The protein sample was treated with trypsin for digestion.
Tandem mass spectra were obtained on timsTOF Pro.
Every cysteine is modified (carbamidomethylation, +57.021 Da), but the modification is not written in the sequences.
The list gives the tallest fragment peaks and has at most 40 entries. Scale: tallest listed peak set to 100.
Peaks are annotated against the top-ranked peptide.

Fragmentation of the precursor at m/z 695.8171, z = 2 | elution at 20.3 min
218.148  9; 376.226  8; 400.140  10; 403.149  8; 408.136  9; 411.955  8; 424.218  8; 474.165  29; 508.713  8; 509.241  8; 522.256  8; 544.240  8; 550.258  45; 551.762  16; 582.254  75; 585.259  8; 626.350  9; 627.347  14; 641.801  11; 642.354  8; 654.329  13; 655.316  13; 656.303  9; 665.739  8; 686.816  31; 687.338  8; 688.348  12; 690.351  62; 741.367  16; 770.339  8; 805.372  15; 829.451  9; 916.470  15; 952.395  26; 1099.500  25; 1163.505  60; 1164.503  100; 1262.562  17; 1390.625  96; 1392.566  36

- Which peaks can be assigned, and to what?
  y4 (522.256) | y6 (690.351) | y7 (805.372) | y8 (952.395) | y10 (1163.505) | y10(2+) (582.254) | y11 (1262.562) | y6-CH4SO (626.350) | y10-CH4SO (1099.500) | y10-CH4SO(2+) (550.258) | p-H2O(2+) (686.816) | p (1390.625) | internal PNM[+15.9949]D (474.165) | internal PAM[+15.9949]VE (544.240)

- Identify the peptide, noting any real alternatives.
  - QVPNM[+15.9949]DPAM[+15.9949]VEK, almost certain